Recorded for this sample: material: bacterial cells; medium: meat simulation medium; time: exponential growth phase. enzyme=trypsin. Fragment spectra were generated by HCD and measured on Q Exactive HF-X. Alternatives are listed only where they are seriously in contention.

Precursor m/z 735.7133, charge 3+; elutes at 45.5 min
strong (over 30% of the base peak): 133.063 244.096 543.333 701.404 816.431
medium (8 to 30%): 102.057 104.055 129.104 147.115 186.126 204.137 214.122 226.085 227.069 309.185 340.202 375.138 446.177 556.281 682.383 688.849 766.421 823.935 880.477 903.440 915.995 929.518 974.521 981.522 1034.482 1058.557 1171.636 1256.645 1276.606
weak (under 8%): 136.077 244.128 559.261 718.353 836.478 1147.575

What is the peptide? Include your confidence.
1. DQMAIDKTMIELDGTPNKGK (prob. 0.99)

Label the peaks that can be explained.
ion	m/z
y1	147.115
y2	204.137
y5	543.333
y7	701.404
y8	816.431
y9	929.518
y10	1058.557
y11	1171.636
y14(2+)	766.421
y15(2+)	823.935
y16(2+)	880.477
y17(2+)	915.995
y18(2+)	981.522
b2	244.096
b3	375.138
b4	446.177
b5	559.261
b8	903.440
b9	1034.482
b10	1147.575
b11	1276.606
y1-18	129.104
y2-18	186.126
b2-18	226.085
b2-17	227.069
int. PNK	340.202
immonium E	102.057
immonium M	104.055

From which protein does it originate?
Enolase (eno, A0A2R7ZY60, Carnobacterium divergens), residues 86 to 105 (shared; other genes: 1).

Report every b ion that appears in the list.
b2, b3, b4, b5, b8, b9, b10 and b11.